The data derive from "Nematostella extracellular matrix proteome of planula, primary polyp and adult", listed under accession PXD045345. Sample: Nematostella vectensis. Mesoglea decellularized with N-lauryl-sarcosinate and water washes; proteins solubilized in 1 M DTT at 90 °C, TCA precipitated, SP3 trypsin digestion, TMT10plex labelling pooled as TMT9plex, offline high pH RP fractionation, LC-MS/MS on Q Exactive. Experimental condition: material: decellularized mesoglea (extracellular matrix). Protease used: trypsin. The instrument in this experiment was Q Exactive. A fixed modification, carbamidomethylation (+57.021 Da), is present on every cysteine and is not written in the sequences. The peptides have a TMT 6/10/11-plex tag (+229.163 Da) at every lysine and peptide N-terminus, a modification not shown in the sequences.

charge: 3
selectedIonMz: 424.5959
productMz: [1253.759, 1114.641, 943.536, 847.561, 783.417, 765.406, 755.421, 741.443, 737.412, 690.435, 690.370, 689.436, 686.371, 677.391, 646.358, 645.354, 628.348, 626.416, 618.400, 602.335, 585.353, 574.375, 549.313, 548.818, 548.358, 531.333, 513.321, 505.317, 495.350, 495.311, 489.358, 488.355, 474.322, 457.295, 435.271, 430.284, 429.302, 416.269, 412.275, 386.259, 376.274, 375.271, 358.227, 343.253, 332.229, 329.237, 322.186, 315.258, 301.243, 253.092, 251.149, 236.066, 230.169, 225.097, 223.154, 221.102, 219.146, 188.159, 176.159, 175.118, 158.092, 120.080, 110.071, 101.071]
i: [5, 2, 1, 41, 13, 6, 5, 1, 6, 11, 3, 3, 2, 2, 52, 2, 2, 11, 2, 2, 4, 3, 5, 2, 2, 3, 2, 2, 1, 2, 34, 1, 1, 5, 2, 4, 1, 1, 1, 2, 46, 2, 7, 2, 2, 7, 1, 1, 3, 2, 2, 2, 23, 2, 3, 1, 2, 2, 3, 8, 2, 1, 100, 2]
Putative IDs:
1. VTTDHLK 0.99
Modified residues: only the fixed ones
Formula: C51[13C]8H100N12[15N]2O16
Mass error: +0.6 ppm
Share of listed intensity explained: 68%
Backbone bonds with an ion: 6 of 6
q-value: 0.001
Protein match: DNA-directed RNA polymerases I and III subunit RPAC1 (NEMVEDRAFT_v1g122262, A7SL38)
Species: Nematostella vectensis
Assigned peaks:
110.07: Imm-H
223.15: internal-HL-CO
225.10: internal-DH-CO
230.17: intact tag
251.15: internal-HL
253.09: internal-DH
301.24: a1
329.24: b1
376.27: y1
412.28: b2-H2O
430.28: b2
489.36: y2
513.32: b3-H2O
531.33: b3
626.42: y3
628.35: b4-H2O
646.36: b4
741.44: y4
755.42: a5
765.41: b5-H2O
783.42: b5
943.54: y6